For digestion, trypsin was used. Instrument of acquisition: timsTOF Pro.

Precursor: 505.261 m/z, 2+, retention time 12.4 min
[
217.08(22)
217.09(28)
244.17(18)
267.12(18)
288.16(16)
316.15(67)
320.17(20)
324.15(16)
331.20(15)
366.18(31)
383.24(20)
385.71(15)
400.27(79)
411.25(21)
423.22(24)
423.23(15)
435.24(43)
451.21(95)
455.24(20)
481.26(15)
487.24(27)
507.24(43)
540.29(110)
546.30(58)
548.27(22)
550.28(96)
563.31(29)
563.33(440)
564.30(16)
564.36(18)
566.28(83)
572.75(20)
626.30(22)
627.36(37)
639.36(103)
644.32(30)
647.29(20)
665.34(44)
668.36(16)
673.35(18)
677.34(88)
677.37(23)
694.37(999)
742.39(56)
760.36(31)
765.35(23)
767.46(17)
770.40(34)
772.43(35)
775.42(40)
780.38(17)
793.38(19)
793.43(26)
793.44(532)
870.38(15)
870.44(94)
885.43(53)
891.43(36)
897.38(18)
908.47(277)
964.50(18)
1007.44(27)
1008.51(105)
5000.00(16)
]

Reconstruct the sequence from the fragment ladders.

The precursor ion at m/z 505.261 carries charge 2+, so its neutral mass is 1008.507 Da.

y ions: C-terminus first, starting mass water plus a proton (19.018):
y2 244.17: +225.15 = a gap, perhaps K + P
y3 400.27: +156.10 = R
y4 563.33: +163.06 = Y
y5 694.37: +131.04 = M
y6 793.44: +99.07 = V
y7 908.47: +115.03 = D
Delta (MH+ - last y): 101.04 = T

b series, reading in from the N-terminus, initial value a proton (1.007):
b2 217.08: +216.07 = a gap, perhaps D + T, or E + S
b3 316.15: +99.07 = V

The steps fix TDVMYR{225.15}, where a mass stands for residues that they leave open.

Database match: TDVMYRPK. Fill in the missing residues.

225.15: PK, 225.148 by calculation
The whole peptide comes to 1008.506 Da, against 1008.507 measured.

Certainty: almost certain
Ions assigned: 244.17: y2, 400.27: y3, 563.33: y4, 694.37: y5, 793.44: y6, 908.47: y7, 217.08: b2, 316.15: b3, 383.24: y3-NH3, 546.30: y4-NH3, 677.34: y5-NH3, 288.16: a3, 451.21: internal-MYR, 550.28: internal-VMYR